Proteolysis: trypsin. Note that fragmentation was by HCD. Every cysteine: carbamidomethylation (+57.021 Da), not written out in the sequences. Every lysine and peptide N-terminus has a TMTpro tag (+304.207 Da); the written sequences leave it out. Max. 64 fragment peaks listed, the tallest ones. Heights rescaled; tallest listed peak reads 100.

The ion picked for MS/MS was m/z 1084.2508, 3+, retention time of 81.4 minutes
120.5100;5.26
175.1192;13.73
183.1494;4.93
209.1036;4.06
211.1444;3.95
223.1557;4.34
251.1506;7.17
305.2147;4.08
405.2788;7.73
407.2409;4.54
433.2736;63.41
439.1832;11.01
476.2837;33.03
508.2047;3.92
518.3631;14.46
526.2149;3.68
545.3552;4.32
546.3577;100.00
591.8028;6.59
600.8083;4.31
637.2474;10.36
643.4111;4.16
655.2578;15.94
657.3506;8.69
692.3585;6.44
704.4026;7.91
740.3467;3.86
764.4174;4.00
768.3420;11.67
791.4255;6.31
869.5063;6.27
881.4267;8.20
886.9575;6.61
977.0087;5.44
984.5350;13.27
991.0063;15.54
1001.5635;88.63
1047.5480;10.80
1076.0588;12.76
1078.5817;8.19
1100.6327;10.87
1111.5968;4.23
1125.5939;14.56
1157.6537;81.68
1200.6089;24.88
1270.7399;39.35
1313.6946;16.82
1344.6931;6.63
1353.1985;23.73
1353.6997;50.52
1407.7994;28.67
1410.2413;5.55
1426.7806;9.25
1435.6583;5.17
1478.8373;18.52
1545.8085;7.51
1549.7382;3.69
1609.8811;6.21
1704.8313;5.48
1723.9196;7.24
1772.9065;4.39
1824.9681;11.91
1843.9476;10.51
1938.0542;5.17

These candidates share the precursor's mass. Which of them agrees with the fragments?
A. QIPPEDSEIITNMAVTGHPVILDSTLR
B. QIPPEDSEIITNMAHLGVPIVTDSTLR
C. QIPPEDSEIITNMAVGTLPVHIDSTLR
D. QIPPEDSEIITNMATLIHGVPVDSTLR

B, peptide QIPPEDSEIITNMAHLGVPIVTDSTLR.

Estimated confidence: confident, 99%
Identified fragments: 546.3577 b2+ | 1001.5635 y9+ | 1157.6537 y11+ | 433.2736 b1+ | 1353.6997 y25++ 13C | 1270.7399 y12+ | 476.2837 y4+ | 1407.7994 y13+ | 1200.6089 b8+ | 1353.1985 y25++ | 1478.8373 y14+ | 1313.6946 b9+ | 655.2578 internal PPEDSE | 991.0063 b15++ | 1125.5939 b18++ | 518.3631 a2+ | 175.1192 y1+ | 984.5350 b6+ | 1076.0588 b17++ | 1824.9681 y17+ | 439.1832 internal PPED | 1100.6327 y10+ | 1047.5480 b16++ | 1843.9476 b14+ | 1426.7806 b10+ | 1078.5817 prec-NH3+++ | 704.4026 y13++ | 405.2788 a1+ | 1723.9196 y16+ | 251.1506 internal HL | 1344.6931 y25-NH3++ | 692.3585 y6+ | 791.4255 y7+ | 869.5063 b5+ | 1609.8811 y15+ | 1938.0542 y18+ | 183.1494 internal IP-CO | 407.2409 internal HLGV | 1772.9065 b13+ | 223.1557 internal HL-CO | 643.4111 b3+ | 305.2147 cleaved tag | 209.1036 internal AH | 211.1444 internal IP | 526.2149 internal PPEDS